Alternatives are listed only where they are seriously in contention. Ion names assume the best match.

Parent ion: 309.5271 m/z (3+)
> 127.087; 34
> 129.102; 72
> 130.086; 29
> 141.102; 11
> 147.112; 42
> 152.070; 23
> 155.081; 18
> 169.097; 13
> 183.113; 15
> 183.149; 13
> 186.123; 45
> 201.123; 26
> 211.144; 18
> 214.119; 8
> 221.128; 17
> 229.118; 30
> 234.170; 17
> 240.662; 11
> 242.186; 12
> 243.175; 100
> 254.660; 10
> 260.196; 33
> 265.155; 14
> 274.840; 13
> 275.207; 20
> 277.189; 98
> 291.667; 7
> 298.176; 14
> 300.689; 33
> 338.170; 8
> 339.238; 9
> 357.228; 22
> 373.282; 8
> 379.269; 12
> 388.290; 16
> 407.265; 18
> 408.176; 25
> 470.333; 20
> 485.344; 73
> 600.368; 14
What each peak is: {"147.112": "y1+ +K", "275.207": "y2+ +K", "388.290": "y3+ +L", "485.344": "y4+ +P", "243.175": "y4++", "600.368": "y5+ +D", "300.689": "y5++", "357.228": "y6++ +L", "214.119": "b2+ +NV", "129.102": "y1-H2O+", "130.086": "y1-NH3+", "186.123": "a2+", "339.238": "internal PLK"}
Shortlist:
#1 NVLDPLKK	almost certain, 99%
Molecular formula: C42H75N11O12
Precursor mass error: -0.2 ppm
Backbone bonds with an ion: 6 of 7
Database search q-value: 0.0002
Precursor neutral mass: 925.559 Da
Order not shown by the fragments: N1-V2

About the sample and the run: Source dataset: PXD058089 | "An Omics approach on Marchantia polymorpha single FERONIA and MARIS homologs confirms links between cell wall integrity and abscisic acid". The sample material stems from Marchantia polymorpha. Proteins were cut into peptides with trypsin. The instrument was Q Exactive Plus, and the fragmentation method was HCD.